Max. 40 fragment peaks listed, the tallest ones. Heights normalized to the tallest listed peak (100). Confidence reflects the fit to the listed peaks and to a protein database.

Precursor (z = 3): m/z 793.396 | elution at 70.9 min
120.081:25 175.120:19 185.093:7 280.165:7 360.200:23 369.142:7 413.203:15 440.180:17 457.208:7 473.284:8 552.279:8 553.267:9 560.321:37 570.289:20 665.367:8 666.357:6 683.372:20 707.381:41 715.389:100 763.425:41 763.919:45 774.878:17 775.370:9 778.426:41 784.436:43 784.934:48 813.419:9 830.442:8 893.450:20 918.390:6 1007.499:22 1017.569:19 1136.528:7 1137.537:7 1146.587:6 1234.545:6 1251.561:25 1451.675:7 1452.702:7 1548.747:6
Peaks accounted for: 120.08 -> F immonium | 175.12 -> y(1) | 185.09 -> PS internal | 360.20 -> y(3) | 369.14 -> b(3)-17 | 413.20 -> PSLD internal | 440.18 -> b(4)-17 | 457.21 -> b(4) | 473.28 -> y(4) | 552.28 -> b(5)-18 | 553.27 -> b(5)-17 | 560.32 -> y(5) | 570.29 -> b(5) | 665.37 -> b(6)-18 | 666.36 -> b(6)-17 | 683.37 -> b(6) | 707.38 -> y(6) | 774.88 -> y(14)^2+ | 778.43 -> y(7) | 813.42 -> b(7)-17 | 830.44 -> b(7) | 893.45 -> y(8) | 1007.50 -> y(9) | 1136.53 -> y(10) | 1137.54 -> y(10) M+1 | 1234.55 -> y(11)-17 | 1251.56 -> y(11) | 1451.68 -> y(13) | 1548.75 -> y(14)
Matches:
#1 QEQALIFPSLDENDAFSLGQR (prob. 99%)
Chemical formula: C104H160N28O36
Explained intensity: 58%
Bonds covered: 15 of 20
Source protein: UPF0303 protein BruAb1_1406 (BruAb1_1406, Q57C98)
Location: 17-37
Protein's organism: Brucella abortus

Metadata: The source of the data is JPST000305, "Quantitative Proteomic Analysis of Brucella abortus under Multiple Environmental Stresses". The sample was taken from Brucella abortus. Cells were washed, sonicated in lysis buffer, then proteins were reduced, alkylated and trypsin-digested in solution. Nano-LC C18, 195 min gradient, Q Exactive HF, data-dependent top-15 HCD, label-free quantification with Proteome Discoverer/SEQUEST. Recorded for this sample: strain: 104-M; material: cells. The digestion used trypsin.